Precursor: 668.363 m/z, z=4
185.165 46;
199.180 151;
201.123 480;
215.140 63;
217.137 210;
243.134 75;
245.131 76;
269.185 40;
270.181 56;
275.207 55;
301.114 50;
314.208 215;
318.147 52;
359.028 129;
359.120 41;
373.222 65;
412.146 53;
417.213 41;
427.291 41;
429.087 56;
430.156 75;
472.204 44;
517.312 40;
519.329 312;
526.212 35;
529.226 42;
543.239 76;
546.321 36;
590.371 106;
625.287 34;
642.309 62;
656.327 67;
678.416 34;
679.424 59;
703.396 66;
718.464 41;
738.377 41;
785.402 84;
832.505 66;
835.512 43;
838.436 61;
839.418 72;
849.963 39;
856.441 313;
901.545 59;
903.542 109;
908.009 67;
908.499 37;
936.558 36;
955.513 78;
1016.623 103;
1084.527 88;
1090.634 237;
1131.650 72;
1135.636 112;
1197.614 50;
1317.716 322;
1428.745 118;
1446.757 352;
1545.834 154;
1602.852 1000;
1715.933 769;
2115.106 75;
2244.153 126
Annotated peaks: 201.123 b(2), 215.140 int IE-CO, 243.134 int IE, 245.131 int PF, 270.181 int VIG, 275.207 y(2), 301.114 int DNA, 314.208 b(3), 359.120 int EDN, 373.222 int PFK, 427.291 b(4), 430.156 int EDNA, 472.204 int IEDN, 519.329 y(4), 590.371 y(5), 718.464 y(6), 785.402 b(7), 832.505 y(7), 838.436 b(8)-H2O, 839.418 b(8)-NH3, 849.963 y(16)-NH3^2, 856.441 b(8), 903.542 y(8), 908.009 y(17)^2, 955.513 b(9), 1016.623 y(9), 1131.650 y(10), 1317.716 y(12), 1428.745 y(13)-H2O, 1446.757 y(13), 1545.834 y(14), 1602.852 y(15), 1715.933 y(16), 2115.106 y(20), 2244.153 y(21)
Hits: {"SLIIEDNAVIGVEGEDLANKAPFKK": "99%"}
Mods: none
Elemental formula: C119H196N30O39
Theoretical neutral mass: 2669.4276 Da
Bond coverage: 19 of 24
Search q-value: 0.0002
From protein: Putative digeranylgeranylglycerophospholipid reductase (NVIE_012510, A0A060HFV5)
Species: Nitrososphaera viennensis
Precursor neutral mass: 2669.423 Da

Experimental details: Organism of origin: Nitrososphaera viennensis EN76. Sample conditions: strain: EN76; material: cells; treatment: copper limitation (TETA chelator); time: 13 days; extract: TRIzol protein extract. The proteins underwent trypsin digestion. The instrument was Q Exactive Plus. The peak lists were processed by MaxQuant, which moves fragments of known charge to their 1+ m/z.